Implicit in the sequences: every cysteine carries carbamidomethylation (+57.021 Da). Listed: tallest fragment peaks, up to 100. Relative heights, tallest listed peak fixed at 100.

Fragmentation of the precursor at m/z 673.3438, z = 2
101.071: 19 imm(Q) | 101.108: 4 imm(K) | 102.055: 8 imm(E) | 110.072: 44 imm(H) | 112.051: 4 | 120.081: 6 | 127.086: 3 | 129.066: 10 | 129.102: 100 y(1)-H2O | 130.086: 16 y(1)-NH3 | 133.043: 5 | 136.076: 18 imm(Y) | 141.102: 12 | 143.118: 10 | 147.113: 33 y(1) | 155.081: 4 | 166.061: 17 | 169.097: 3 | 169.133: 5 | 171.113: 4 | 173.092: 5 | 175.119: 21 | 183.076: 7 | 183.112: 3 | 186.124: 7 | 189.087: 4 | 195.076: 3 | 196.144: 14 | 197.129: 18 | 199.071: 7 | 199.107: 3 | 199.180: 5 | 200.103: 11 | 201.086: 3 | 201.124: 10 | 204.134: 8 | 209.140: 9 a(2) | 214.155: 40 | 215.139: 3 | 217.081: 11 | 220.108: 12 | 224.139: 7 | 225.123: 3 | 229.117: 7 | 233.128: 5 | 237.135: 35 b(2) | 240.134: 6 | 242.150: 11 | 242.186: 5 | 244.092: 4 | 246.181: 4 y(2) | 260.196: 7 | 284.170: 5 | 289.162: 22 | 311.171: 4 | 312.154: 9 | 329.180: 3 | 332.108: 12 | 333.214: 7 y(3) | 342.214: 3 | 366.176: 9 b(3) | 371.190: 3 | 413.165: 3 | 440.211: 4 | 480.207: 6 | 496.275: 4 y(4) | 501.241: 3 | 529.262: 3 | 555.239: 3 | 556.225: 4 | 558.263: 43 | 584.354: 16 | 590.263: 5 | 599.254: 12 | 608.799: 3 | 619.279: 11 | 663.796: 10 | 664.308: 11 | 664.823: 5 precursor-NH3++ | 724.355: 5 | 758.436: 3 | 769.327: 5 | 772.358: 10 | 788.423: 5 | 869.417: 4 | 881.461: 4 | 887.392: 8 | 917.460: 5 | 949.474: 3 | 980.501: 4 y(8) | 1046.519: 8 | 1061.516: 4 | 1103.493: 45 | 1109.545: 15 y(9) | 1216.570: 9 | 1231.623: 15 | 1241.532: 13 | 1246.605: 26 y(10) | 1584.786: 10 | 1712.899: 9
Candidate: VHEQDQLYSVK (prob. 99%)
Mods: none | Elemental formula: C59H92N16O20 | Monoisotopic mass: 1344.6674 Da | Bonds covered: 7 of 10 | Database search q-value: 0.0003 | Protein's organism: Mus musculus | Residues the ladder does not order: Q4-L7

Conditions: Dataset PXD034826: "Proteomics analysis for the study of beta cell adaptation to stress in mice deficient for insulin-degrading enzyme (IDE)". This one is from Mus musculus. Recorded for this sample: strain: NOD; material: pancreatic islets. Cleavage enzyme: trypsin. Acquisition was done on timsTOF. Where isotope peaks gave a fragment's charge, it was converted to its singly charged m/z.